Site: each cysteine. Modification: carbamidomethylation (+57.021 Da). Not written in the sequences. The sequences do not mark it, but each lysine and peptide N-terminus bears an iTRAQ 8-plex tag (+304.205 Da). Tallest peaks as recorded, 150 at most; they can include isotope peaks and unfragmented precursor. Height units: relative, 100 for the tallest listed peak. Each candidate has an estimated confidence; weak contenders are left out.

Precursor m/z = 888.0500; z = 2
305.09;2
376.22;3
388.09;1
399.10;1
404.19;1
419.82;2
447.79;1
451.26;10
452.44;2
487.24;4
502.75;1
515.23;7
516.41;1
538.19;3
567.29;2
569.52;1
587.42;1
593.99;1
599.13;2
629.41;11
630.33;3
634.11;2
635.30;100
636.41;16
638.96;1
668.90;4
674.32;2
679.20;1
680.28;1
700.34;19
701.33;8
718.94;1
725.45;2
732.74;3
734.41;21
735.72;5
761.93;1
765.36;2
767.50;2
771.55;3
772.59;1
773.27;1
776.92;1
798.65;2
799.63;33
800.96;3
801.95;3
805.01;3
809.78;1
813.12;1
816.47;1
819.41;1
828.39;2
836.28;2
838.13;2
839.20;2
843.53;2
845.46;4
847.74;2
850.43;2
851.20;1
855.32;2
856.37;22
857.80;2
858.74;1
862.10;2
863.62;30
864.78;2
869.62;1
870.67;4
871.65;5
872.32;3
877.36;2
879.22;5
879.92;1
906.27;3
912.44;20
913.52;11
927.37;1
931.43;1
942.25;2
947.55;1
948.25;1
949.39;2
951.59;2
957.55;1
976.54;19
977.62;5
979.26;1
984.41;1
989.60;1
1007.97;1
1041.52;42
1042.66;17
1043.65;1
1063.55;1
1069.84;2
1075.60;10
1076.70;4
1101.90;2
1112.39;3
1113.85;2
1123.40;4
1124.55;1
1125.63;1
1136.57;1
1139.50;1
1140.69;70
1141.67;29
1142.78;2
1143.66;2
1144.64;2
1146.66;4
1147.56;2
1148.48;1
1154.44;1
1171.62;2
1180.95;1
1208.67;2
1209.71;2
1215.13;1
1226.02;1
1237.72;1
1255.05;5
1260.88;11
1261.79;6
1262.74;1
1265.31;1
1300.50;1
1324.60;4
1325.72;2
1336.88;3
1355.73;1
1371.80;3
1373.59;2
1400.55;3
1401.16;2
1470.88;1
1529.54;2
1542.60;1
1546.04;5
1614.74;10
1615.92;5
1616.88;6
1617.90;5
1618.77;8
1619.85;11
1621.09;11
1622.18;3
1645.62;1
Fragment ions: 451.26 y1, 635.30 y3, 734.41 y4, 863.62 y5, 976.54 y6, 1075.60 y7, 1146.66 y8, 1260.88 y9, 515.23 b2, 629.41 b3, 700.34 b4, 799.63 b5, 912.44 b6, 1041.52 b7, 1140.69 b8, 1324.60 b10, 845.46 y5-H2O, 487.24 a2, 1209.71 a9, 452.44 y1 M+1, 516.41 b2 M+1, 630.33 b3 M+1, 636.41 y3 M+1, 701.33 b4 M+1, 864.78 y5 M+1, 913.52 b6 M+1, 977.62 y6 M+1, 1042.66 b7 M+1, 1076.70 y7 M+1, 1141.67 b8 M+1, 1147.56 y8 M+1, 1261.79 y9 M+1, 1325.72 b10 M+1
Candidate sequences:
1) PINAVIEVPSK (prob. 0.99)
Modified residues: only the fixed ones
Calculated monoisotopic mass: 1774.0814 Da
Precursor mass error: +2.3 ppm
Cleavages seen: 8 of 10
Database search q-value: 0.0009
Protein match: Protein SCP160 (SCP160, P06105)
Location: 177-187
Taxon: Saccharomyces cerevisiae

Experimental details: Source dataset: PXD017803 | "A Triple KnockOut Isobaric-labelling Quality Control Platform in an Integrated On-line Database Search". The sample under study is from Saccharomyces cerevisiae. The protease here was trypsin. Fragmentation method: CID. Fragment tolerance: 0.5 m/z.